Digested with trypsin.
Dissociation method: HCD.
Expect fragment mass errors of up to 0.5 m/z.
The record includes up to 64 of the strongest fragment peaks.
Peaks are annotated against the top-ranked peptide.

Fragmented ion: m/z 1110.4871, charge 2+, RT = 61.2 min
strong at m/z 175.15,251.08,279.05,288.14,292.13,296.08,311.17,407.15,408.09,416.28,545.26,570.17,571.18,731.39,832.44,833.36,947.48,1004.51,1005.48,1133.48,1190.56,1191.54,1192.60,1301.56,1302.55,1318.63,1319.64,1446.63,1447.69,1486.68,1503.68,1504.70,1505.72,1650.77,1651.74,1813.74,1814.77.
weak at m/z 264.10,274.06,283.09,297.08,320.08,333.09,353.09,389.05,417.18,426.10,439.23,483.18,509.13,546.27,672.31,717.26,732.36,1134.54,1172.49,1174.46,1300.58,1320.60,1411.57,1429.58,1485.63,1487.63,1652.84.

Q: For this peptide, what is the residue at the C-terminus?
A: Arginine [R].

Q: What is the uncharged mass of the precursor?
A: Neutral mass: 2218.960 Da; formula: (m/z − 1.00728) × 2.

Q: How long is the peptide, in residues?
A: 18 residues long.

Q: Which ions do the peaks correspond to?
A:
y1+: 175.15
a2+: 251.08
b2+: 279.05
y2+: 288.14
b3-H2O+: 389.05
b3+: 407.15
b3+ M+1: 408.09
y3+: 416.28
y3+ M+1: 417.18
y4+: 545.26
y4+ M+1: 546.27
b4+: 570.17
b4+ M+1: 571.18
b5+: 717.26
y5+: 731.39
y5+ M+1: 732.36
y6+: 832.44
y6+ M+1: 833.36
y7+: 947.48
y8+: 1004.51
y8+ M+1: 1005.48
y9+: 1133.48
y9+ M+1: 1134.54
y10-H2O+: 1172.49
y10+: 1190.56
y10+ M+1: 1191.54
y11-H2O+: 1300.58
y11-NH3+: 1301.56
y11-NH3+ M+1: 1302.55
y11+: 1318.63
y11+ M+1: 1319.64
y12-NH3+: 1429.58
y12+: 1446.63
y12+ M+1: 1447.69
y13-H2O+: 1485.63
y13-NH3+: 1486.68
y13-NH3+ M+1: 1487.63
y13+: 1503.68
y13+ M+1: 1504.70
y14+: 1650.77
y14+ M+1: 1651.74
y15+: 1813.74
y15+ M+1: 1814.77

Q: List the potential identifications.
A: DYQYFGQQGEGDTWEQLR [99%]